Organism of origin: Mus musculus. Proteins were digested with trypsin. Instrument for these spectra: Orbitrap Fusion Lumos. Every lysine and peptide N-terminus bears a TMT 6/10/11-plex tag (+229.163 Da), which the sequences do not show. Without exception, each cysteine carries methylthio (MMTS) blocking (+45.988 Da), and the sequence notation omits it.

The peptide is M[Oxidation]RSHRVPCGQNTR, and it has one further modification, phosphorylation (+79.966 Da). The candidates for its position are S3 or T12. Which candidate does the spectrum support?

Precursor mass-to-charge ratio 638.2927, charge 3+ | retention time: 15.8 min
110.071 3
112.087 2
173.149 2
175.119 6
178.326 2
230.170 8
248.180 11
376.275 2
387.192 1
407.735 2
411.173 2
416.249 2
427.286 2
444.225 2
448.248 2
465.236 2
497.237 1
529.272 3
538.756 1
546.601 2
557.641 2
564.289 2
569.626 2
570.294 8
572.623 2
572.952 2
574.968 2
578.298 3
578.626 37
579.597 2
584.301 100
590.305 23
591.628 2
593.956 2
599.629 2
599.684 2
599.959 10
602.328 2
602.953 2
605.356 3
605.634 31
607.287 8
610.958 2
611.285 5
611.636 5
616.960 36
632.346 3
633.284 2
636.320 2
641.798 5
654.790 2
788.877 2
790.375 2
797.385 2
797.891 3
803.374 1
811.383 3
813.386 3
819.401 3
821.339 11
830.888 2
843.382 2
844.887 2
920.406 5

The modification is on S3: M[Oxidation]RS[Phospho]HRVPCGQNTR. Checked against y10^2+ at 607.287, y7 at 821.339 and y8 at 920.406: S3 fits, no fit for T12.

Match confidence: 0.99
Fragment assignments:
110.071: immonium H
112.087: immonium R-NH3
175.119: y1
230.170: intact tag
411.173: y7^2+
448.248: b5-H3PO4^2+
497.237: b5^2+
538.756: y9^2+
602.328: b3-H3PO4
605.634: precursor-H3PO4^3+
607.287: y10^2+
616.960: precursor-CH4SO^3+
641.798: y11-H3PO4^2+
821.339: y7
920.406: y8